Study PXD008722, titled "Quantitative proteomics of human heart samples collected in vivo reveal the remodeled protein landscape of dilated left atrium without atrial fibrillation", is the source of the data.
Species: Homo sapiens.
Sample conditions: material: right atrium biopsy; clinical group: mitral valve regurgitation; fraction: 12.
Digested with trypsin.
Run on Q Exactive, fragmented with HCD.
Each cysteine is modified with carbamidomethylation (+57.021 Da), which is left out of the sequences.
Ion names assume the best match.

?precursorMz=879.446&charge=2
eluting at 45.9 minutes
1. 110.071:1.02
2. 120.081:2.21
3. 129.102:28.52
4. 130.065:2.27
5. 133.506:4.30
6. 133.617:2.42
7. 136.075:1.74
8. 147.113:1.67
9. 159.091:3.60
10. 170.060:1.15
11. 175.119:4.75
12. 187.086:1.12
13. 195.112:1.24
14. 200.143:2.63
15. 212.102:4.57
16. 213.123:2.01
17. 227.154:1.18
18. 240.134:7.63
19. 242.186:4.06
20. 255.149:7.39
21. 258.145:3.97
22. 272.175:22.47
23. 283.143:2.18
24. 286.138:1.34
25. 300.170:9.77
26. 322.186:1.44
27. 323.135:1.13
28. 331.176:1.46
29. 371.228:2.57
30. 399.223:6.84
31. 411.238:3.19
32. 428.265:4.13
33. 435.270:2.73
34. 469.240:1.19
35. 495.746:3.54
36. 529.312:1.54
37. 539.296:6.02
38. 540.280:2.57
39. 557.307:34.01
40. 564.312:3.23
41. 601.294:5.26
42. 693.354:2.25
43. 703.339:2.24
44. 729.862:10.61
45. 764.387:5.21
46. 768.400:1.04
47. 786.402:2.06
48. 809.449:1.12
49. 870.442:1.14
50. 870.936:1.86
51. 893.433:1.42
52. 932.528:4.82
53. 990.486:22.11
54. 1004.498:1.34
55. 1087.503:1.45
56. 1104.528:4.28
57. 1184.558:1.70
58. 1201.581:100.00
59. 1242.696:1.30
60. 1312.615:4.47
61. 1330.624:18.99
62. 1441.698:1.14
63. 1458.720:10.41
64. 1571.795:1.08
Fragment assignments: 1201.581 y10, 557.307 b4, 272.175 a2, 990.486 y8, 1330.624 y11, 729.862 y12^2+, 1458.720 y12, 300.170 b2, 240.134 int KE-H2O, 539.296 b4-H2O, 601.294 y10^2+, 764.387 y6, 175.119 y1, 212.102 int PN, 1312.615 y11-H2O, 1104.528 y9, 428.265 b3, 242.186 int LK, 258.145 int KE, 159.091 W immonium, 495.746 y8^2+, 564.312 y4, 411.238 b3-NH3, 435.270 y3, 371.228 int LKE, 540.280 b4-NH3, 693.354 y5, 120.081 F immonium, 786.402 y13^2+, 870.936 prec-NH3^2+, 1184.558 y10-NH3, 529.312 a4, 1087.503 y9-NH3, 322.186 y2, 893.433 y7, 469.240 int KEPN, 870.442 prec-H2O^2+, 1441.698 y12-NH3, 1571.795 y13, 768.400 b6
Top candidate: WLKEPNPEAEELFR 99%
Calculated mass: 1756.8784 Da
Explained intensity: 80%
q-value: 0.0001
Species: Homo sapiens
Precursor neutral mass: 1756.877 Da